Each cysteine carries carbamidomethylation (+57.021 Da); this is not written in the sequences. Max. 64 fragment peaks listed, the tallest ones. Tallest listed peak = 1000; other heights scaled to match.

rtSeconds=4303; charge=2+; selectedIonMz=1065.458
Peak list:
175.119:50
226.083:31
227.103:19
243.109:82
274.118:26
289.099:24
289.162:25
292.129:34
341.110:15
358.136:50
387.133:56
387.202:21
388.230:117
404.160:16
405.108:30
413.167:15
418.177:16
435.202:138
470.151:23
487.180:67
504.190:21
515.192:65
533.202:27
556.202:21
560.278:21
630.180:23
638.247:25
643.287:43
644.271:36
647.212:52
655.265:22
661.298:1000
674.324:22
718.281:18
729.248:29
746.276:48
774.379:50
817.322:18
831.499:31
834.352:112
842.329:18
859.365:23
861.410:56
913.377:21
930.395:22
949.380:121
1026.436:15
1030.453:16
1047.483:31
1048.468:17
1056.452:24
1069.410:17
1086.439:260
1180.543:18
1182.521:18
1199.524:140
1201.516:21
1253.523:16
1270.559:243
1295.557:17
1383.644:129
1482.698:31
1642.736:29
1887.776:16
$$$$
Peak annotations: [(175.119, "y1"), (226.083, "b2-17"), (243.109, "b2"), (289.162, "y2"), (341.110, "b3-17"), (358.136, "b3"), (388.230, "y3"), (405.108, "int DEC"), (470.151, "b4-17"), (487.180, "b4"), (560.278, "y5"), (630.180, "b5-17"), (647.212, "b5"), (674.324, "y6"), (718.281, "a6"), (729.248, "b6-17"), (746.276, "b6"), (817.322, "y7-17"), (834.352, "y7"), (842.329, "b7-17"), (859.365, "b7"), (913.377, "b8-17"), (930.395, "b8"), (949.380, "y8"), (1056.452, "p-17^2+"), (1069.410, "y9-17"), (1086.439, "y9"), (1180.543, "b10"), (1199.524, "y10"), (1253.523, "y11-17"), (1270.559, "y11"), (1295.557, "b11"), (1383.644, "y12"), (1642.736, "y14")]
Peptide call: NQDECVIALHDCNGDVNR with an M+1 precursor [0.90]
PTMs: only the fixed ones; Formula: C83H133N29O33S2; Monoisotopic mass: 2127.9062 Da; Protein match: Ubiquitin-associated protein 2-like (UBAP2L, Q14157); Taxon: Homo sapiens; Residues whose order the peaks leave open: N1-Q2, G14-D15

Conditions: Organism: Homo sapiens. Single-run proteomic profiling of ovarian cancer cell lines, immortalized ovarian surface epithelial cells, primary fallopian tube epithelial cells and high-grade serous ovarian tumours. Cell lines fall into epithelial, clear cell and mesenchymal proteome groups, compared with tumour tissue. Sample details: material: cell line; strain: JHOS4. The peptides result from digestion with trypsin. The fragments were produced by HCD.